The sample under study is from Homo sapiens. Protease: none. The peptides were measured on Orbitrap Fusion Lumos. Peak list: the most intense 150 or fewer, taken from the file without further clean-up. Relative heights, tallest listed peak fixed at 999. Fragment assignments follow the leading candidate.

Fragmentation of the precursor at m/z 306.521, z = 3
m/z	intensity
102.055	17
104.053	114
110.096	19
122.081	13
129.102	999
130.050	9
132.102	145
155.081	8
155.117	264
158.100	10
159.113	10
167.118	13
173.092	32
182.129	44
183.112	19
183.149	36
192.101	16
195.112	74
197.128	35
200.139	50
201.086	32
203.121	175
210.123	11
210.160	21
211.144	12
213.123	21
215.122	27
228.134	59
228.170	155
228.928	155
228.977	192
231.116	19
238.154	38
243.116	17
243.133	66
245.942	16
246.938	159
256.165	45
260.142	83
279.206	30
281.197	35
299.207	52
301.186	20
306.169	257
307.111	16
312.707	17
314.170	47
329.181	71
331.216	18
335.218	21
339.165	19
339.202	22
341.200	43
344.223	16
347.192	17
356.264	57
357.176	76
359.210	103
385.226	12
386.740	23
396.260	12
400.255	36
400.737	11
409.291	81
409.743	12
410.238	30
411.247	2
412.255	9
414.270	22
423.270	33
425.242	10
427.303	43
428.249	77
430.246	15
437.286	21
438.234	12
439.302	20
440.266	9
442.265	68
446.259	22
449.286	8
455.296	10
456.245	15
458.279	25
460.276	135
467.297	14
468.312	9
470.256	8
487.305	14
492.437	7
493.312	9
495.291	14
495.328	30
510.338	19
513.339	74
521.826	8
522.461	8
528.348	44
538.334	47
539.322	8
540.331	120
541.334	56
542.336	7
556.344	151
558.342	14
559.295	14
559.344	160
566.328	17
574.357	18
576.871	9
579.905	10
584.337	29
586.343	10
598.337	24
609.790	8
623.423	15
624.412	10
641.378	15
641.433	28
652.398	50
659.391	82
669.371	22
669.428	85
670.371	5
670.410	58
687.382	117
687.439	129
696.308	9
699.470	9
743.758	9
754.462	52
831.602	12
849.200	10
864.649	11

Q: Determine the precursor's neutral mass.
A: 916.541 Da = 3 × (m/z − 1.00728).

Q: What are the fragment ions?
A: 132.102 is y1 +L | 460.276 is y4 +KAE | 559.344 is y5 +V | 687.439 is y6 +K | 344.223 is y6²⁺ | 409.743 is y7²⁺ +M | 231.116 is b2 +VM | 359.210 is b3 +K | 458.279 is b4 +V | 243.133 is y2-H2O | 314.170 is y3-H2O | 442.265 is y4-H2O | 669.428 is y6-H2O | 670.410 is y6-NH3 | 335.218 is y6-H2O²⁺ | 400.737 is y7-H2O²⁺ | 341.200 is b3-H2O | 440.266 is b4-H2O | 203.121 is a2 | 331.216 is a3 | 299.207 is int. VKA | 329.181 is int. KAE | 356.264 is int. KVK | 427.303 is int. KVKA | 428.249 is int. VKAE | 487.305 is int. MKVK | 102.055 is imm(E) | 104.053 is imm(M)

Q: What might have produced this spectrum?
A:
1. VMKVKAEL (near certain, 99%)

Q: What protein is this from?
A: Adenylosuccinate lyase (ADSL, P30566), residues 475 to 482.

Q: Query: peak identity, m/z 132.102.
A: You are looking at y1 at m/z 132.102, which corresponds to the last residue (L), charge 1+.

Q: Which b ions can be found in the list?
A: b2, b3 and b4.

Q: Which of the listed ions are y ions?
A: y1, y4, y5, y6 and y7.